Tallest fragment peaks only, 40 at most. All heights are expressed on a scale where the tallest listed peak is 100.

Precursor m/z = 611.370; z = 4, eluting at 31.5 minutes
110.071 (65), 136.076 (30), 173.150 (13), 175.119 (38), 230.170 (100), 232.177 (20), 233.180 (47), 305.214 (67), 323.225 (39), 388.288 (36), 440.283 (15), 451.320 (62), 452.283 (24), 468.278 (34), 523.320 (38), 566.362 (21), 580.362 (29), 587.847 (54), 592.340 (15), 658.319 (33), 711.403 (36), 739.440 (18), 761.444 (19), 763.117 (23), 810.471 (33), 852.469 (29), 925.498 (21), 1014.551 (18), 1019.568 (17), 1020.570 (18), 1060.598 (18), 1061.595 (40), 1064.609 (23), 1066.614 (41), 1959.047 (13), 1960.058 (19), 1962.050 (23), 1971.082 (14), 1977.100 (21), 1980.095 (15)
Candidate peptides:
#1 [TMTpro]-YK[TMTpro]ANK[TMTpro]DVMEK[TMTpro] | 0.99
Calculated monoisotopic mass: 2441.4458 Da | Intensity explained: 28% | Bonds covered: 6 of 9 | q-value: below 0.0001 | Neutral mass: 2441.451 Da | Order taken from the database: K2-K5
Matched peaks: y1 (451.320); y2 (580.362); y3 (711.403); y4 (810.471); y5 (925.498); b1 (468.278); a1 (440.283); internal NK[TMTpro]DV (761.444); imm Y (136.076); tag ion (305.214)

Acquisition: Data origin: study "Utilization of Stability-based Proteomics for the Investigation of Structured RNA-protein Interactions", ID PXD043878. Species sampled: Homo sapiens. The sample: strain: LNCaP; material: nuclear lysate. The peptides come from proteins digested with trypsin. Acquired on Orbitrap Exploris 480 with HCD.